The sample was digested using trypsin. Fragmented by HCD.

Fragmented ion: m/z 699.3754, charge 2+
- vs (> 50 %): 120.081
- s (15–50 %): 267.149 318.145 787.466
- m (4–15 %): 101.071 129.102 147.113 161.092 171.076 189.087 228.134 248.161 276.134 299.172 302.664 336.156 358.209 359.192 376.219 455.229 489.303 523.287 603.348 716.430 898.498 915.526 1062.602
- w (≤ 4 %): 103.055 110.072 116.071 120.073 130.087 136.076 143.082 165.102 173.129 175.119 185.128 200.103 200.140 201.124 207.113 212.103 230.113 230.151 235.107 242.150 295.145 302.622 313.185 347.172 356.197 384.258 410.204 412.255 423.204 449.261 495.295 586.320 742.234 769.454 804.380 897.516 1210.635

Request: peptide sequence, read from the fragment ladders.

Precursor m/z = 699.3754, charge = 2+, neutral mass = 1396.736 Da.

y ladder (C-terminus first), start = water + proton (19.018):
y1 147.113: +128.095 = K
y2 248.161: +101.048 = T
y3 376.219: +128.058 = Q
y4 489.303: +113.084 = L/I
y5 603.348: +114.045 = N
y6 716.430: +113.082 = L/I
y7 787.466: +71.036 = A
y8 915.526: +128.060 = Q
y9 1062.602: +147.076 = F
Last y -> MH+ (whole peptide): 335.14 = residues left unassigned

The b series goes from the N-terminus, and its starting value is a proton (1.007):
b2 189.087: +188.080 = a gap that may be G + M, or S + T (this step gives no order)
b3 336.156: +147.069 = F

These singly charged ions give only part of the sequence: (188.080 Da)FFQALNLQTK. Each L may be isoleucine.

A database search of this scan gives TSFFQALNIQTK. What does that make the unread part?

The gap of 188.080 is TS, calculated 188.080.
Its calculated mass is 1396.735 Da, and the precursor gives 1396.736.

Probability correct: 99%
Peaks accounted for: y1 at 147.113; y2 at 248.161; y3 at 376.219; y4 at 489.303; y5 at 603.348; y6 at 716.430; y7 at 787.466; y8 at 915.526; y9 at 1062.602; b2 at 189.087; b3 at 336.156; y1-18 at 129.102; y1-17 at 130.087; y2-18 at 230.151; y3-18 at 358.209; y3-17 at 359.192; y5-17 at 586.320; y7-18 at 769.454; y8-18 at 897.516; y8-17 at 898.498; y8-18^2+ at 449.261; y9-17^2+ at 523.287; b2-18 at 171.076; b3-18 at 318.145; a2 at 161.092; int(AL) at 185.128; int(QA) at 200.103; int(LN-28) at 200.140; int(SF-28) at 207.113; int(QT-18) at 212.103; int(LN) at 228.134; int(QT) at 230.113; int(SF) at 235.107; int(IQ) at 242.150; int(FF-28) at 267.149; int(FQ) at 276.134; int(FF) at 295.145; int(ALN) at 299.172; int(QAL) at 313.185; int(FQA) at 347.172; int(ALNI) at 412.255; int(FFQ) at 423.204; immonium Q at 101.071; immonium F at 120.081